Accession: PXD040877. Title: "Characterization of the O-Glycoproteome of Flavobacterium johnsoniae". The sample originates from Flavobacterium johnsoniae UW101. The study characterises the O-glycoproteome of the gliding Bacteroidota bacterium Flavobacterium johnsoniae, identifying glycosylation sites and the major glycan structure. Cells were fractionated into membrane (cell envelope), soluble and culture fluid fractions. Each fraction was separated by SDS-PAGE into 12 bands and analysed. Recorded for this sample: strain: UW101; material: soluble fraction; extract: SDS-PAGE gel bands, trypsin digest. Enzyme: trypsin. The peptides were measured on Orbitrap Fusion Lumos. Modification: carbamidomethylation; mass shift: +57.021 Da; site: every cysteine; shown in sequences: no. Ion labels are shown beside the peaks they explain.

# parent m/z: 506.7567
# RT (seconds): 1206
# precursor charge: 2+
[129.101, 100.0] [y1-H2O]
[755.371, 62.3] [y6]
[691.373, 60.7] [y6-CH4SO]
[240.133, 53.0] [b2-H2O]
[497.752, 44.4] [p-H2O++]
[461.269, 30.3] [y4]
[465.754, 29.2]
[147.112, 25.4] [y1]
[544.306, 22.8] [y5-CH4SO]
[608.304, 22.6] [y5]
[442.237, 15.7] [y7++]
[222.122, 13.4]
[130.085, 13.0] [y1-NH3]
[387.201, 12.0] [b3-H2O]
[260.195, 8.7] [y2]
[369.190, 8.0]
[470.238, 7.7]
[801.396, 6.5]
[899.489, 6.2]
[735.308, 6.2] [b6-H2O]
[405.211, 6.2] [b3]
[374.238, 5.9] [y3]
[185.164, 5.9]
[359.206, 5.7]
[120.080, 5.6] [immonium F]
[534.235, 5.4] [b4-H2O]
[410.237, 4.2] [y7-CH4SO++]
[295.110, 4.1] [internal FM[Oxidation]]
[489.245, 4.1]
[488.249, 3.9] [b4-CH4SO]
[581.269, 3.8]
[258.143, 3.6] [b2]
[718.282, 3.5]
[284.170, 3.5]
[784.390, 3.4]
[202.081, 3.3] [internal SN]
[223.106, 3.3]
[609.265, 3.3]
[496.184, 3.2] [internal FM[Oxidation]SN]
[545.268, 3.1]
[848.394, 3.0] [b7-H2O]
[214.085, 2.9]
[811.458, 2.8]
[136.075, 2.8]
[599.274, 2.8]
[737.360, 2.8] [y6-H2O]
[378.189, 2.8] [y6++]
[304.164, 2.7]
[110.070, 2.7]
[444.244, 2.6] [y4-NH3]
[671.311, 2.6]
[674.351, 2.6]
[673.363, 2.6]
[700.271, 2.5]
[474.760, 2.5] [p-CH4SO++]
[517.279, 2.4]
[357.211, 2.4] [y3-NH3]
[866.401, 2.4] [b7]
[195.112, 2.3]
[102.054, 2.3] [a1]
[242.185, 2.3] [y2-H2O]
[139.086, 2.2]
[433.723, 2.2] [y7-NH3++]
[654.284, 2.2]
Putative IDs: {"EKFM[Oxidation]SNLK": "secure, 99%"}
Monoisotopic mass: 1011.5059 Da | Intensity explained: 79% | Backbone bonds with an ion: 7 of 7 | Protein match: Sensor of ECF-type sigma factor (Fjoh_4777, A5FAJ7) | Residues: 112-119 | Residues the ladder does not order: none